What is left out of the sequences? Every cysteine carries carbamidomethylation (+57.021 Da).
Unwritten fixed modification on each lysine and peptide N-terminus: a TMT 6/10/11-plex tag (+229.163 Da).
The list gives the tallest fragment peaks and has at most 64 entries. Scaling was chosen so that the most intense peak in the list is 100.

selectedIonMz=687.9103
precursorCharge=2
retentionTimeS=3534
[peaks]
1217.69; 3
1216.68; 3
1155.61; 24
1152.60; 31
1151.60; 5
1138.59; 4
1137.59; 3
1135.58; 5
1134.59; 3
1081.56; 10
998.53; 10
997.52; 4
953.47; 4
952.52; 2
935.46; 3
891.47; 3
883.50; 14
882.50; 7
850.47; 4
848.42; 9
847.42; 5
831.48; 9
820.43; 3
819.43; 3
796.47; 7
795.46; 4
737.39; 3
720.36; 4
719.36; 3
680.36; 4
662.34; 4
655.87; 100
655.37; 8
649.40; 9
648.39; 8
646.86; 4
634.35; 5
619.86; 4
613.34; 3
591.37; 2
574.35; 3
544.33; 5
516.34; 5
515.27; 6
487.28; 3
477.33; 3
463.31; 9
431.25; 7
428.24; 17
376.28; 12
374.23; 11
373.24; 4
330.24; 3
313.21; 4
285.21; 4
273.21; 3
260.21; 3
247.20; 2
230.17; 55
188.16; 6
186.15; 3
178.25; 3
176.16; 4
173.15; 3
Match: SNLPQETK (confidence 0.90)
PTMs: only the fixed ones; Molecular formula: C54[13C]8H105N13[15N]2O19; Matched intensity: 18%; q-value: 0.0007
Fragment annotation: 376.28 -> y1, 477.33 -> y2, 831.48 -> y5, 431.25 -> b2, 544.33 -> b3, 516.34 -> a3, 230.17 -> cleaved tag
Looks chimeric with: M[+15.9949]DSFGQSK (2+), giving 463.31 -> y2, 591.37 -> y3, 648.39 -> y4, 795.46 -> y5, 882.50 -> y6, 997.52 -> y7

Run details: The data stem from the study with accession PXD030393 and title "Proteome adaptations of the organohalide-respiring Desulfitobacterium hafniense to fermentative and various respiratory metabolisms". Species of origin: Desulfitobacterium hafniense DCB-2. Conditions of this sample: strain: DCB-2; material: cells; extract: OFF-Gel peptide fraction; fraction: 07. Peptides were produced with trypsin as the protease. Instrument: Orbitrap Fusion Lumos (fragmentation by HCD).